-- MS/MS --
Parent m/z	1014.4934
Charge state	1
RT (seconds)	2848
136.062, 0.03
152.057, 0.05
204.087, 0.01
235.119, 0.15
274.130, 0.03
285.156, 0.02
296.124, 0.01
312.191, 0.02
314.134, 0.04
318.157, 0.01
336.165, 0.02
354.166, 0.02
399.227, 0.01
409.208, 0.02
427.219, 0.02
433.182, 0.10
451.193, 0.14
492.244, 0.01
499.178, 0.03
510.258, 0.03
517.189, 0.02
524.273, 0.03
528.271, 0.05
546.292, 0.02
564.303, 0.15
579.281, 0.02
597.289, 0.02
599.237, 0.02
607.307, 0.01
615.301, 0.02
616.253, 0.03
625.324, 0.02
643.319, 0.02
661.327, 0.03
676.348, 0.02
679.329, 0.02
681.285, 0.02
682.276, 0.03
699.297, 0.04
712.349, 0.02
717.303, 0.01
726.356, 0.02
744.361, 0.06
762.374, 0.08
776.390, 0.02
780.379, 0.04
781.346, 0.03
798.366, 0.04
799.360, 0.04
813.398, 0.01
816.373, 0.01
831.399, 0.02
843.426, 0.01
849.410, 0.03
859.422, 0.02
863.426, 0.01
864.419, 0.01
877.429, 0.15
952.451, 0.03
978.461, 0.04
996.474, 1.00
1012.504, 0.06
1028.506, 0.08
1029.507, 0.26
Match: HPTDPLTSF, probability 99%
Modifications: none
Molecular formula: C46H67N11O15
Precursor mass error: +4.3 ppm
Cleavages seen: 7 of 8
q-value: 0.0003
Protein: Protein THEMIS2 (THEMIS2, Q5TEJ8)
Protein positions: 464-472
Taxon: Homo sapiens
Observed mass: 1013.486 Da
Residues whose order the peaks leave open: P5-L6
Fragment annotation: y3+ (354.166); y5+ (564.303); y6+ (679.329); y7+ (780.379); y8+ (877.429); b2+ (235.119); b3+ (336.165); b4+ (451.193); b6+ (661.327); b7+ (762.374); b8+ (849.410); y5-H2O+ (546.292); y8-H2O+ (859.422); b4-H2O+ (433.182); b6-H2O+ (643.319); b7-H2O+ (744.361); b8-H2O+ (831.399); p-H2O+ (996.474); internal PTD-H2O (296.124); internal PLT (312.191); internal PTD (314.134); internal PLTS (399.227); internal TDPL (427.219); internal PTDPL (524.273)

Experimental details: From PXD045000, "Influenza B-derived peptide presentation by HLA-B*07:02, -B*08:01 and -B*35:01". Sample species: Homo sapiens. Experimental condition: strain: C1R.B*35:01; material: B-lymphoblastoid cells; genotype: transfected with HLA-B*35:01; treatment: uninfected; extract: HLA class I peptides immunopurified with W6/32 antibody; fraction: pool 1. Was there a digestion step? No, the peptides were measured without protease treatment. The instrument was Q Exactive.